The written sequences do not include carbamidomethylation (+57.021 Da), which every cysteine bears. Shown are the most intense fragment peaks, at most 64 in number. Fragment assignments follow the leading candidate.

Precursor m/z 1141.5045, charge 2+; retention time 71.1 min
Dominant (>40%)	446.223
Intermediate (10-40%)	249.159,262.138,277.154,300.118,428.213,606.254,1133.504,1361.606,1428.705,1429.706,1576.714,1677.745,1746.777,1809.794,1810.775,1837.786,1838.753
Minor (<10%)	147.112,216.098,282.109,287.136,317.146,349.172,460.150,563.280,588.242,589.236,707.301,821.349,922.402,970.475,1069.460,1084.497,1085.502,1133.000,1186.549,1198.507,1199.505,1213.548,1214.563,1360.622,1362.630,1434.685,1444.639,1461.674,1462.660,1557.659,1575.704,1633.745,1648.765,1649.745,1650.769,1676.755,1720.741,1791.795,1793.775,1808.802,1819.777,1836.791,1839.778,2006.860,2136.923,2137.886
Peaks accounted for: y(1) +K (147.112); y(2) +D (262.138); y(3) +S (349.172); y(4) +P (446.223); y(5) +C (606.254); y(6) +T (707.301); y(7) +N (821.349); y(8) +T (922.402); y(9) +F (1069.460); y(10) +E (1198.507); b(2) +YL (277.154); b(5) +TNA (563.280); b(9) (1084.497); b(10) +E (1213.548); b(11) +F (1360.622); b(12) +T (1461.674); b(13) +N (1575.704); b(14) +T (1676.755); b(15) +C (1836.791); y(4)-H2O (428.213); y(5)-H2O (588.242); y(5)-NH3 (589.236); b(12)-NH3 (1444.639); b(15)-NH3 (1819.777); a(2) (249.159); a(14) (1648.765); prec-NH3²⁺ (1133.000); TN internal (216.098); PSD-H2O internal (282.109); TNA internal (287.136); PSD internal (300.118); TNT internal (317.146); CPSD internal (460.150); b(9) isotope (1085.502); prec-NH3²⁺ isotope (1133.504)
Match: YLTNAYSRDEFTNTCPSDK (prob. 99%)
Mods: only the fixed ones
Molecular formula: C97H144N26O36S
Calculated monoisotopic mass: 2280.9957 Da
Matched intensity: 58%
Bonds covered: 12 of 18
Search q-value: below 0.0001
Source protein: Chloride intracellular channel protein 4 (CLIC4, Q9Y696)
Taxon: Homo sapiens
Observed mass: 2280.994 Da

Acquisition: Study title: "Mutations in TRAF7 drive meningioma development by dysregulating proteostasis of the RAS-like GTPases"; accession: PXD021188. The sample originates from Homo sapiens. Sample details: material: primary meningeal cells; extract: tryptic digest, total proteome. Digestion was done with trypsin. Spectra from Q Exactive HF.